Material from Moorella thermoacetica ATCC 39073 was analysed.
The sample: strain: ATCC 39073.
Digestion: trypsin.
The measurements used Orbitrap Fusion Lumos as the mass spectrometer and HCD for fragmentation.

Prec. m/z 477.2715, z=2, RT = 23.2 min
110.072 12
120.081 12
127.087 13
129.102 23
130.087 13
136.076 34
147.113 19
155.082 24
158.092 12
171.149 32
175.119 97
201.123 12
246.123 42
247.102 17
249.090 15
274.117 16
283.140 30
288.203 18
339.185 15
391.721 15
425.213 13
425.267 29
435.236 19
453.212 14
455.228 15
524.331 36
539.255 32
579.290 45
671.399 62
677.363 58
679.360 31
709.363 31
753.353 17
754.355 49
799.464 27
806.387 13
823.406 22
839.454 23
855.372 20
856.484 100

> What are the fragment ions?
175.119 y1, 288.203 y2, 425.267 y3, 524.331 y4, 671.399 y5, 799.464 y6, 856.484 y7, 155.082 b2, 283.140 b3, 158.092 y1-NH3, 391.721 y6-NH3 2+, 839.454 y7-NH3, 127.087 a2, 110.072 Imm-H, 120.081 Imm-F

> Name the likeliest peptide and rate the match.
1) PGQFVHLR (confidence 0.99)